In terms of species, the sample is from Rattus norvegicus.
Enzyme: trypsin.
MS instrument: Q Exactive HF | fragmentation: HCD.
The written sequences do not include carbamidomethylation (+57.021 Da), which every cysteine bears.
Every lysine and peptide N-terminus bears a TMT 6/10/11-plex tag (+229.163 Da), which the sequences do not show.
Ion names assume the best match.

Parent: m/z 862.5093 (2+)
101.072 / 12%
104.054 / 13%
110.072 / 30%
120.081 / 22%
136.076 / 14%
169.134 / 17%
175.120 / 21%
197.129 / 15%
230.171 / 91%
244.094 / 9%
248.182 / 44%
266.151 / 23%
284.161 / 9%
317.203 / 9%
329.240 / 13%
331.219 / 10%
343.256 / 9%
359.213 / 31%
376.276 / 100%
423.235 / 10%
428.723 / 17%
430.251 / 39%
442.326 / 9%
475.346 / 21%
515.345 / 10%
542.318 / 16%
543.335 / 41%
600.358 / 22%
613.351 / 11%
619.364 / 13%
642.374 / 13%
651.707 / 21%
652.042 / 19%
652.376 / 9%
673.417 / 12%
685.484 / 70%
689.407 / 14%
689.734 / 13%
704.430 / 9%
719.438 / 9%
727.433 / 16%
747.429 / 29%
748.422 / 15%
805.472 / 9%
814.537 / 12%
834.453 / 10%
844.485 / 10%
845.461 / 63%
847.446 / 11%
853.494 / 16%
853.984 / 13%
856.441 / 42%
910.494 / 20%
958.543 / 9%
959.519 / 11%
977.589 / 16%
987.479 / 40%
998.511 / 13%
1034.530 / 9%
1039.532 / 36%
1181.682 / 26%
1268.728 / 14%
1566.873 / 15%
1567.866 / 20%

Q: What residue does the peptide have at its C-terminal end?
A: K, lysine.

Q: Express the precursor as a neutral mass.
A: From (m/z − 1.00728) × 2 we get 1723.004 Da.

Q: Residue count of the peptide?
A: Residue count: 11.

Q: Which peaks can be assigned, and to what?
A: 376.276 is y1; 230.171 is tag ion; 685.484 is y4; 543.335 is b3; 430.251 is b2; 1039.532 is b7; 359.213 is b1; 747.429 is b5; 1181.682 is y8; 600.358 is b4; 120.081 is imm. F; 475.346 is y2; 910.494 is b6; 853.494 is p-H2O^2; 977.589 is y6; 136.076 is imm. Y; 331.219 is a1; 515.345 is a3

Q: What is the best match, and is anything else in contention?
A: {"EAIGFYEPIVK": 0.99}